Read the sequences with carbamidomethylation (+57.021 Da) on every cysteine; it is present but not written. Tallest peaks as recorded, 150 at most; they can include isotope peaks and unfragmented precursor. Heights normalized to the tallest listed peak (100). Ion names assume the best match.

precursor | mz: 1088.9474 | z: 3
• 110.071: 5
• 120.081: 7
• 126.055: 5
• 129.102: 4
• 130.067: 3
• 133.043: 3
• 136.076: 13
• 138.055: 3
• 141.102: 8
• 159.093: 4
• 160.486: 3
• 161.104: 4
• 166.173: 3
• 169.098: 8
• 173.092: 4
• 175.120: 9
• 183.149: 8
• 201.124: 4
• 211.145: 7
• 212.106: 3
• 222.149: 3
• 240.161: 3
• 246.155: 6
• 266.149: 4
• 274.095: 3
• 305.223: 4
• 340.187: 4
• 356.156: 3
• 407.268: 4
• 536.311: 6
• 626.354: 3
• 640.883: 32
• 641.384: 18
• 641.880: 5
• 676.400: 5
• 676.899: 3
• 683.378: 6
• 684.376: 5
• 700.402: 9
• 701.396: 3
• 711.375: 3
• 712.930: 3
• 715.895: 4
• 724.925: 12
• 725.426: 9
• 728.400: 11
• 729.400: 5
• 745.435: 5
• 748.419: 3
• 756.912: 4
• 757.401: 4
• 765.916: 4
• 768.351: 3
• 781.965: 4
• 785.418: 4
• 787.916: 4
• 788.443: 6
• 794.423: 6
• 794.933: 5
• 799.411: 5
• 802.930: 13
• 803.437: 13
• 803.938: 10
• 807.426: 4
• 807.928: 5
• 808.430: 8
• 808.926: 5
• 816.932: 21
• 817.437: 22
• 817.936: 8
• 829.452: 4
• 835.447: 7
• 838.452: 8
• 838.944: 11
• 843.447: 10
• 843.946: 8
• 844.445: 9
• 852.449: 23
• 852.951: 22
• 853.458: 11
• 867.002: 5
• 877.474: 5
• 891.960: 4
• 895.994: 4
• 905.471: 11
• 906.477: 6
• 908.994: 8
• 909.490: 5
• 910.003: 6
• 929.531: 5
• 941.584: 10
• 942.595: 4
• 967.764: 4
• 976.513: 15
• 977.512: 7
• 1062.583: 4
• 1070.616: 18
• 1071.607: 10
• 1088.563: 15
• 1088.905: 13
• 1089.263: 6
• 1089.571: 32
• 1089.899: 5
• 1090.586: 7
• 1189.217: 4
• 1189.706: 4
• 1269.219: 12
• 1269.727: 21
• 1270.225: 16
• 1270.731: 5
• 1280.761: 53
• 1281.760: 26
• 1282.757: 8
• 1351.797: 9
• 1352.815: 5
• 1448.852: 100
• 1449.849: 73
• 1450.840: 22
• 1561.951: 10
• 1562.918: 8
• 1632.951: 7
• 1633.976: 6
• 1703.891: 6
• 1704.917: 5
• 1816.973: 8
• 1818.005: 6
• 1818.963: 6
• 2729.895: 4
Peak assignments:
ion	m/z
Imm-H	110.071
Imm-F	120.081
y1-H2O	129.102
b13²⁺	724.925
b13²⁺ 13C	725.426
y15²⁺	908.994
y15²⁺ 13C	909.490
y18²⁺	1062.583
b13	1448.852
b13 13C	1449.849
y15	1816.973
Peptide candidates: {"LLKFTITQVPIHGHLLFNNTRPVMVFTK": "unlikely", "ISLILTLWSCKM(+15.99)IPLPGMSIQVLSRHVR": "unlikely", "AHALGLVALGHTLPPAPLAELPLHGHM(+15.99)IVFR": "unlikely"}
More than one peptide fits the precursor and some of the fragments.
Neutral mass: 3263.820 Da

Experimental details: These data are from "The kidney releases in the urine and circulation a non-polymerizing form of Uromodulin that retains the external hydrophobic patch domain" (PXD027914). The biological material was derived from Homo sapiens. Sample details: material: urine; method: Orbitrap Exploris 480, FAIMS 3 compensation voltages, 180 min gradient. Proteins were subjected to digestion with trypsin. Precursor fragmentation: HCD.